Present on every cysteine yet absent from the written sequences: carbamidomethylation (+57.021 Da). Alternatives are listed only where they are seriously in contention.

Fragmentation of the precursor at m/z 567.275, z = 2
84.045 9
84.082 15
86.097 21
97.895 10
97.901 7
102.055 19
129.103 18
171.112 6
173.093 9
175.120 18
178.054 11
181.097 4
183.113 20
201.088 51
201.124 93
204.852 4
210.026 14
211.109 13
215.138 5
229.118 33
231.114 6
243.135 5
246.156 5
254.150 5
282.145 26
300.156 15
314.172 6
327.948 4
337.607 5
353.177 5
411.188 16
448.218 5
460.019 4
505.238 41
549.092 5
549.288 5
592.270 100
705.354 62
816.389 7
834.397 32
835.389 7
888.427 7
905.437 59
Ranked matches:
1. EVAELSGGSER - 0.99
Bond coverage: 7 of 10
Observed mass: 1132.535 Da
Order not shown by the fragments: E1-V2, G8-E10
Ion assignments: 592.270 y6, 201.124 a2, 705.354 y7, 905.437 y9, 201.088 internal-AE, 505.238 y5, 229.118 b2, 834.397 y8, 282.145 b3-H2O, 86.097 imm. L/I, 102.055 a1, 175.120 y1, 411.188 b4-H2O, 300.156 b3, 211.109 b2-H2O, 84.045 imm. E-H2O, 173.093 internal-AE-CO, 816.389 y8-H2O, 171.112 internal-VA, 314.172 internal-AEL, 243.135 internal-EL, 448.218 y4, 353.177 y7^2, 215.138 internal-EL-CO

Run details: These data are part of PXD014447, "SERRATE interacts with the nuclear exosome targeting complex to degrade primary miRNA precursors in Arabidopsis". Sampled organism(s): Arabidopsis thaliana. Flowers ground in liquid nitrogen, lysed, anti-GFP or anti-FLAG magnetic microbead IP (μMACS), elution, trypsin digestion; nanoLC-MS/MS on EASY-nanoLC-1000 with Q Exactive Plus; Mascot/Proline, spectral counting. Protease for the digest: trypsin.